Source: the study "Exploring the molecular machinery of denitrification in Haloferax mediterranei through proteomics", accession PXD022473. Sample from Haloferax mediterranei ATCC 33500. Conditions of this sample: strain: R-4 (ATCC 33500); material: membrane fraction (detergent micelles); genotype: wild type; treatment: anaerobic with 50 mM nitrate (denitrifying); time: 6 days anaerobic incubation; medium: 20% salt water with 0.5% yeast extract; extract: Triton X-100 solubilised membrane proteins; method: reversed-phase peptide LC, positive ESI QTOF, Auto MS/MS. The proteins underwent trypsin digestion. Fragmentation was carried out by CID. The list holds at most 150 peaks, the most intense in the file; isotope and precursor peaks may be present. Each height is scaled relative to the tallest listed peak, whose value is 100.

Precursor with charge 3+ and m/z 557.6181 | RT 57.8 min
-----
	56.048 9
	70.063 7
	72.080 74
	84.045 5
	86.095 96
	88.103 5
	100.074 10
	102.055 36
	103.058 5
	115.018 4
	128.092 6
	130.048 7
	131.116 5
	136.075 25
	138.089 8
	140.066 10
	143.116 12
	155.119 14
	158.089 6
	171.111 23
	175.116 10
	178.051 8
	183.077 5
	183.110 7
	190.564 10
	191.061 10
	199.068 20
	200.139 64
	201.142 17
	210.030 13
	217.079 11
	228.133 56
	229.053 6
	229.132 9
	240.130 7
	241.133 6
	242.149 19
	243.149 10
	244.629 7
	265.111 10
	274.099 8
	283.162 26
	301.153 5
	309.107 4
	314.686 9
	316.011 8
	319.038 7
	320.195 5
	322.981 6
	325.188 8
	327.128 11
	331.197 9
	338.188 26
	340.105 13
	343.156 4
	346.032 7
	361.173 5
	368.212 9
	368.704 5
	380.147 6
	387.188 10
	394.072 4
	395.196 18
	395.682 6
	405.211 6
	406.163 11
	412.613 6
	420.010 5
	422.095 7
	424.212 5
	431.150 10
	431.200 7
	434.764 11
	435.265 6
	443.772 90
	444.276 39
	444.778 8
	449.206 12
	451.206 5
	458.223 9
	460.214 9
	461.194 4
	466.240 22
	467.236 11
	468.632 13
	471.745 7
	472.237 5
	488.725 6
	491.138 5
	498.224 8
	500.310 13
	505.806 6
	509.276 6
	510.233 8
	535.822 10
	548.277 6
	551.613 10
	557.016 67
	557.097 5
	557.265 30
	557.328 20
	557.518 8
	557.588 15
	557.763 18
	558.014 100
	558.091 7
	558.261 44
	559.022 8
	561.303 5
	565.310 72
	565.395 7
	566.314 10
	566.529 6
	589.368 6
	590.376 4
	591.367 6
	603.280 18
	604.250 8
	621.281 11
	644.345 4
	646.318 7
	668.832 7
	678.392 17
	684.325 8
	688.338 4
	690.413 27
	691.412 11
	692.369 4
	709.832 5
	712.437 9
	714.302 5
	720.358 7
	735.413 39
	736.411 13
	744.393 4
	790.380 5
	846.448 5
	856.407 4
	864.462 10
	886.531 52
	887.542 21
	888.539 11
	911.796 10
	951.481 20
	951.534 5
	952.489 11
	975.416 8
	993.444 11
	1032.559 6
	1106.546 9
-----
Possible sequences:
  LQSEYVSEGIVQYR, 99%
Modified residues: none
Theoretical neutral mass: 1669.8312 Da
Intensity explained: 33%
Bonds covered: 11 of 13
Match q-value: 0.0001
Source protein: DsbA family protein (dsbG, I3R405)
Location: 100-113
Organism: Haloferax mediterranei
Measured neutral mass: 1669.832 Da
Order not shown by the fragments: L1-Q2, S3-E4
Explained peaks: 86.095 imm. L/I, 72.080 imm. V, 565.310 y4, 735.413 y6, 102.055 imm. E, 338.188 y2, 283.162 y4²⁺, 136.075 imm. Y, 466.240 y3, 951.481 y8, 242.149 b2, 603.280 b5-H2O, 678.392 y5, 736.411 y6 isotope, 449.206 y3-NH3, 467.236 y8-H2O²⁺, 621.281 b5, 993.444 b9, 952.489 y8 isotope, 175.116 y1, 551.613 parent-H2O³⁺, 566.314 y4 isotope, 864.462 y7, 387.188 int. SEGI, 1106.546 b10, 458.223 b4, 368.212 y6²⁺, 604.250 b5-NH3, 720.358 b6, 158.089 y1-NH3, 380.147 int. SEY, 1032.559 y9-H2O, 548.277 y4-NH3, 84.045 imm. E-H2O, 424.212 y7-NH3²⁺, 103.058 imm. E isotope, 846.448 y7-H2O